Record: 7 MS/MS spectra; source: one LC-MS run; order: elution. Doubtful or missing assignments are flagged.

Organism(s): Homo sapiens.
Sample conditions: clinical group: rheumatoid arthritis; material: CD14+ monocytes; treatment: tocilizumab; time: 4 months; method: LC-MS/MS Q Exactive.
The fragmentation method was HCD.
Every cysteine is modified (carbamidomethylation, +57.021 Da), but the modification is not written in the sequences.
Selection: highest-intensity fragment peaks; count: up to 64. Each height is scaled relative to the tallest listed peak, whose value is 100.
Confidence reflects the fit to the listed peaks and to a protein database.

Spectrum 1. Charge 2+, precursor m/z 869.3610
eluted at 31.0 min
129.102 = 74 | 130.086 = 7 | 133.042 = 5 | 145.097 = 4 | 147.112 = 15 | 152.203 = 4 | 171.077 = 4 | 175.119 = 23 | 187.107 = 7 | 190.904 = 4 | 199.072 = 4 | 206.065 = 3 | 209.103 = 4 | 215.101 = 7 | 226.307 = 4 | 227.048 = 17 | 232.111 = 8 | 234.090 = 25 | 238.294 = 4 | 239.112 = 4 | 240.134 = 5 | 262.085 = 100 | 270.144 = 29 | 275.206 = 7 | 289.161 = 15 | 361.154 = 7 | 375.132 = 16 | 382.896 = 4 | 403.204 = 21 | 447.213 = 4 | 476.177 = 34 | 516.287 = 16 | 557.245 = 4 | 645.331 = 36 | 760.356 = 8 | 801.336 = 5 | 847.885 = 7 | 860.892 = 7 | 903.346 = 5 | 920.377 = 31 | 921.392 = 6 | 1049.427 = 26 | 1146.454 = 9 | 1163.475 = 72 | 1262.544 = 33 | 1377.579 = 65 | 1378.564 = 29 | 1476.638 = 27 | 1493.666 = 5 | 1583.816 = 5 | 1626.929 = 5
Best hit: TCVDVNECDELNNR
Assignment confidence: 0.99
Modified residues: only the fixed ones
Formula: C66H108N22O29S2
Precursor error: -1.1 ppm
What each peak is: imm. C(cam) (133.042), y1 (175.119), int(VD-CO) (187.107), int(VD) (215.101), a2 (234.090), b2 (262.085), y2 (289.161), b3 (361.154), int(CVD) (375.132), y3 (403.204), b4 (476.177), y4 (516.287), y5 (645.331), y6 (760.356), y8 (1049.427), y9-NH3 (1146.454), y9 (1163.475), y10 (1262.544), y11 (1377.579), y12 (1476.638)

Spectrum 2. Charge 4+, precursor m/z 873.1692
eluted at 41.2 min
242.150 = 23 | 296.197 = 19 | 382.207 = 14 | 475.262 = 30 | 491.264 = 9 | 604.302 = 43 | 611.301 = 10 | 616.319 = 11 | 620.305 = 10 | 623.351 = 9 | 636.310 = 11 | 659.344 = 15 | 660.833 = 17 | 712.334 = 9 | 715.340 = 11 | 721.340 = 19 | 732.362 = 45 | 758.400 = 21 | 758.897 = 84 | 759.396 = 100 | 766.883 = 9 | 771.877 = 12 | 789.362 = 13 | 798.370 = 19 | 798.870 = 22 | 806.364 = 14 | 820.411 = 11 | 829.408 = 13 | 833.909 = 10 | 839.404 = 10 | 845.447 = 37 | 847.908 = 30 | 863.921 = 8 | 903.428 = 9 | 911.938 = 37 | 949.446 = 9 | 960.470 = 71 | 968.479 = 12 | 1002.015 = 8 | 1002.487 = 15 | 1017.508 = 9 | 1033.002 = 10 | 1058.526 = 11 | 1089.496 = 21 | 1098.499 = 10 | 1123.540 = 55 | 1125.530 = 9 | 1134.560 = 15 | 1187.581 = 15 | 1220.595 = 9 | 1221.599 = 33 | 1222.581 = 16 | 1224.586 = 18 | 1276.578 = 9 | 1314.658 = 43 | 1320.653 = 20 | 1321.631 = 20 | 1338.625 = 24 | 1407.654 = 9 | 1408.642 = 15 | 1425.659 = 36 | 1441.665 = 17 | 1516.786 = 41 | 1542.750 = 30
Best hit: NTKFEGEPATHTQPGVQLQSNTYDLQESNVR with an M+1 precursor
Assignment confidence: 0.80
Lower-ranked matches: NTKFEGEPATHTQPGVQLQ[Deamidated]SNTYDLQESNVR, 0.05
What each peak is (best match): int(QL) (242.150), int(QPGV) (382.207), y4 (475.262), b4 (491.264), y5 (604.302), b5 (620.305), int(PGVQLQ) (623.351), int(PATHTQ) (636.310), b13-H2O 2+ (712.334), y6-NH3 (715.340), b13 2+ (721.340), y6 (732.362), b15-H2O 2+ (789.362), b15 2+ (798.370), b15 2+ M+1 (798.870), b7 (806.364), y14 2+ (833.909), b16-NH3 2+ (839.404), y7 (845.447), b16 2+ (847.908), b8 (903.428), b17 2+ (911.938), y8 (960.470), b18 2+ (968.479), y9 (1123.540), y30 3+ (1125.530), y10 (1224.586), y11 (1338.625), y12-H2O (1407.654), y12-NH3 (1408.642), y12 (1425.659), b13 (1441.665)

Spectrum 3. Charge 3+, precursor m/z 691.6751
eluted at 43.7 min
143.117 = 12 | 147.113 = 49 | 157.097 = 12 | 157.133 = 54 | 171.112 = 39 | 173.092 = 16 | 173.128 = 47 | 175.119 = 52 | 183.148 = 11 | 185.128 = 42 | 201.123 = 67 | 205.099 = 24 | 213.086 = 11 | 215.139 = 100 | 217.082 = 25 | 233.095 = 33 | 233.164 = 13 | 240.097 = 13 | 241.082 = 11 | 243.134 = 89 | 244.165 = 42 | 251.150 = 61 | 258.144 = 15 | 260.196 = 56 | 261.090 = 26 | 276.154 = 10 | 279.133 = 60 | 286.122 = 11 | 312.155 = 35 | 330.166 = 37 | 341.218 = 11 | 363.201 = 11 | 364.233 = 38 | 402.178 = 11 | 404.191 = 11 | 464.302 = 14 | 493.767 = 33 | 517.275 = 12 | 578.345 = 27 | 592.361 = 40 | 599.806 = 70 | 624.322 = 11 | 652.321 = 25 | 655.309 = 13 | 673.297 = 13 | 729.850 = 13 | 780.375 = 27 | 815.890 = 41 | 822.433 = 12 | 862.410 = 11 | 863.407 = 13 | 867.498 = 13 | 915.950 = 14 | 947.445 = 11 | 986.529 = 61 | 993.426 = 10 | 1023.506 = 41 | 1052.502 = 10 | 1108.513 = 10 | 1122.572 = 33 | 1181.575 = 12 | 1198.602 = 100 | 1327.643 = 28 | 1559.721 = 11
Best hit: IESLATMEPDSRPELQEK
Assignment confidence: 0.99
Modified residues: none
Formula: C87H145N23O33S
Precursor error: -2.9 ppm
What each peak is: y1 (147.113), int(LA-CO) (157.133), int(AT) (173.092), int(SL-CO) (173.128), int(LA) (185.128), int(SL) (201.123), int(TM-CO) (205.099), int(PD) (213.086), a2 (215.139), int(ES) (217.082), int(TM) (233.095), b2 (243.134), y2-H2O (258.144), int(ME) (261.090), y2 (276.154), b3-H2O (312.155), b3 (330.166), y6-H2O 2+ (363.201), y8 2+ (493.767), y10 2+ (599.806), y12 2+ (729.850), y13 2+ (780.375), y14 2+ (815.890), y16 2+ (915.950), y8 (986.529), y10-NH3 (1181.575), y10 (1198.602), y11 (1327.643), y13 (1559.721)

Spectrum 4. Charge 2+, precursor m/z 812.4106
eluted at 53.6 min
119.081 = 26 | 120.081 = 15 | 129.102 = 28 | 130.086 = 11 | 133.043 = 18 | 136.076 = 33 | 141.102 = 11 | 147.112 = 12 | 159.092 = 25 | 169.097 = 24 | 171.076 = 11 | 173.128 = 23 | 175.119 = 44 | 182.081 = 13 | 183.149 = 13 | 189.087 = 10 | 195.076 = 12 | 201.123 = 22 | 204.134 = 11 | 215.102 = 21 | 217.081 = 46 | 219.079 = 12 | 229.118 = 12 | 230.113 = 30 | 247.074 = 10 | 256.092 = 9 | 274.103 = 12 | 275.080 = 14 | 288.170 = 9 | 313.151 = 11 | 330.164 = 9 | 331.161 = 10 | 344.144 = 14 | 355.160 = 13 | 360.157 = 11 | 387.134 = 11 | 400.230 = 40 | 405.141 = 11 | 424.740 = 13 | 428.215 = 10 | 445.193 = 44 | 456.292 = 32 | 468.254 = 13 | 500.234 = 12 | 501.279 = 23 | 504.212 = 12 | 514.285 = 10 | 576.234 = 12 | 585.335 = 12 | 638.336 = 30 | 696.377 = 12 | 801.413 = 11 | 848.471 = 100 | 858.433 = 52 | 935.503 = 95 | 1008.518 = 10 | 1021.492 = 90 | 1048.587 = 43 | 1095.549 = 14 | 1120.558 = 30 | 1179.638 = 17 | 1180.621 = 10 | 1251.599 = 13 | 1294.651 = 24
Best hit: TDLDMLSPIHTPQR
Assignment confidence: 0.99
Modified residues: none
Formula: C69H114N20O23S
Precursor error: -1.2 ppm
What each peak is: y1 (175.119), a2 (189.087), b2 (217.081), b3 (330.164), int(DLD) (344.144), int(LDM) (360.157), y3 (400.230), y7 2+ (424.740), b4 (445.193), y8 2+ (468.254), y4 (501.279), b5 (576.234), y5 (638.336), y7 (848.471), y8 (935.503), y9 (1048.587), y10 (1179.638), y11 (1294.651)
Likely interfering peptide: VDASMVYGSEEPLAR (2+), giving b2 (215.102), y4 (456.292), b5 (504.212), y5 (585.335), y7 (801.413), y8 (858.433), y9 (1021.492), y10 (1120.558), y11 (1251.599)

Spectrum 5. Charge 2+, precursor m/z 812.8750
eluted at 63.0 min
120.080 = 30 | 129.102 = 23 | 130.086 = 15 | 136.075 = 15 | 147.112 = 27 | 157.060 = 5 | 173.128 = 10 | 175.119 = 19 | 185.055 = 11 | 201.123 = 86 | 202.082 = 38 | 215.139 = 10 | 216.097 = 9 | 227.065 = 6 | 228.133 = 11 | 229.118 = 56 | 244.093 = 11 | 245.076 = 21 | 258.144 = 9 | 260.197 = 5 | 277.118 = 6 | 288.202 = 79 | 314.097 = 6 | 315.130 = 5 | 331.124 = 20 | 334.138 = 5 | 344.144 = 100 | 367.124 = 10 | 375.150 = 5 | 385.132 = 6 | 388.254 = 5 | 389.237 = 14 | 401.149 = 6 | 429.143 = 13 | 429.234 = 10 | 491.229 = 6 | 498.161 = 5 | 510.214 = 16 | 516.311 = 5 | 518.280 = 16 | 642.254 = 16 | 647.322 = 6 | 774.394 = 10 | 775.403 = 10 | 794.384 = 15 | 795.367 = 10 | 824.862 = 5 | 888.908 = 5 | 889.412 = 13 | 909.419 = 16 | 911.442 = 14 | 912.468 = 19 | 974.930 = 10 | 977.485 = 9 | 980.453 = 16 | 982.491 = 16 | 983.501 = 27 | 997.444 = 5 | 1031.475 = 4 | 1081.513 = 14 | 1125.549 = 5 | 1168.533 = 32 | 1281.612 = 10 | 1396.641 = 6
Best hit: VEDISTADFEELEK
Assignment confidence: 0.90
Modified residues: none
Formula: C70H109N15O29
Precursor error: -9.9 ppm
What each peak is: imm. F (120.080), y1-H2O (129.102), y1-NH3 (130.086), y1 (147.112), a2 (201.123), int(ED-H2O) (227.065), b2 (229.118), int(ED) (245.076), y2-H2O (258.144), int(FE) (277.118), int(ADF) (334.138), b3 (344.144), int(STAD) (375.150), y3 (389.237), y4 (518.280), y5 (647.322), y6 (794.384), y7 (909.419), y8 (980.453), y10 (1168.533), y11 (1281.612), y12 (1396.641)

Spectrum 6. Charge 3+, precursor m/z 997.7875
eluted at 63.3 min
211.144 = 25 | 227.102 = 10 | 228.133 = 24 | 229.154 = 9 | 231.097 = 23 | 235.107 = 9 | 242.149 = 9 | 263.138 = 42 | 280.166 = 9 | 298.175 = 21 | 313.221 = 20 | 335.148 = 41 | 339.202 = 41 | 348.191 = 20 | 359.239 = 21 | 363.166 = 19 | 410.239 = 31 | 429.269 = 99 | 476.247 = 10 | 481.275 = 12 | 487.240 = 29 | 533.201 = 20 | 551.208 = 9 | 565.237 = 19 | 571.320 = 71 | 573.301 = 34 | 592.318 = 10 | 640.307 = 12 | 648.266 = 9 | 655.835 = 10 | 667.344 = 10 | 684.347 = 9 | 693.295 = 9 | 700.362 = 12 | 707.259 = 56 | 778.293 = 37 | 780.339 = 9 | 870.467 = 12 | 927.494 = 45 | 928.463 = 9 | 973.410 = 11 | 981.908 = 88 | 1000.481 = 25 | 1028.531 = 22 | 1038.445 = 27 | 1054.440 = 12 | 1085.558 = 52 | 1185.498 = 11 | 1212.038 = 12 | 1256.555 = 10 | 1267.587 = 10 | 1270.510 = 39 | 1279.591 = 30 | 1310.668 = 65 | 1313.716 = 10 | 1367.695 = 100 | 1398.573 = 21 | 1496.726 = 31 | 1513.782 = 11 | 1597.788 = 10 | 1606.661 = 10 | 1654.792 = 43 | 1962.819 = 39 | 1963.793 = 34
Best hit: TEPIQAYIIPSGDAHQSEYIAPCDCR
Assignment confidence: 0.90
Modified residues: only the fixed ones
Formula: C128H195N35O44S2
Precursor error: -4.4 ppm
What each peak is: b2 (231.097), int(IPS-H2O) (280.166), int(IPS) (298.175), y2 (335.148), int(PIQ) (339.202), int(AYI) (348.191), int(QAY) (363.166), int(PIQA) (410.239), int(IQAY) (476.247), int(PSGDAH) (565.237), int(PIQAY) (573.301), y5 (707.259), y6 (778.293), y17 2+ (981.908), y18 2+ (1038.445), y8 (1054.440), y21 2+ (1212.038), y10 (1270.510), y11 (1398.573), y13 (1606.661)

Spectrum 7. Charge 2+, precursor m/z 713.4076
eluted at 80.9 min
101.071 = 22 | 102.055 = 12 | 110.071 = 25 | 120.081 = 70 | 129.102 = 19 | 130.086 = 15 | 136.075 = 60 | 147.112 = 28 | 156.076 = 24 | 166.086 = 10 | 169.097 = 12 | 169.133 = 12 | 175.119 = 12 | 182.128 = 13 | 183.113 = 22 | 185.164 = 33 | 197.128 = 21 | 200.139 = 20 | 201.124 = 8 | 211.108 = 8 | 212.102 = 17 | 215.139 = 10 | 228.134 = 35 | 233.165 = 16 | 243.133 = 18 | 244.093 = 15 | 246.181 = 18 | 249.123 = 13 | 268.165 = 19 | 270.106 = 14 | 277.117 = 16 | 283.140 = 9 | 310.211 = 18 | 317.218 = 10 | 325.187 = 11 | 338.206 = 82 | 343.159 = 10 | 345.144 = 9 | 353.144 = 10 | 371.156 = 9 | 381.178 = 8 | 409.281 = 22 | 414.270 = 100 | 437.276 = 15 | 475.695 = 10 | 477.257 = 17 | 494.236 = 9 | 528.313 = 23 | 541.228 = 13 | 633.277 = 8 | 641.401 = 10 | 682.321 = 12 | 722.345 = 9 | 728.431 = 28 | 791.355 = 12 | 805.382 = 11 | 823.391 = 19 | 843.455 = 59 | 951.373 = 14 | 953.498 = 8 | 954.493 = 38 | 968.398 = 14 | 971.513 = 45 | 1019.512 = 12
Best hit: QLLVQDSLNPAVK with an M+1 precursor
Assignment confidence: 0.55
Lower-ranked matches: Q[Deamidated]LLVQDSLNPAVK, 0.35
Either deamidation, or the instrument picked a heavier isotope.
What each peak is (best match): a1 (101.071), y1-H2O (129.102), y1-NH3 (130.086), y1 (147.112), y2 (246.181), int(PAV) (268.165), int(NPA) (283.140), y3 (317.218), int(LNP) (325.187), b3-NH3 (338.206), int(VQD) (343.159), y4 (414.270), b4-NH3 (437.276), y9-H2O 2+ (477.257), y5 (528.313), y6 (641.401), y7 (728.431), y8 (843.455), y9-H2O (953.498), y9-NH3 (954.493), y9 (971.513)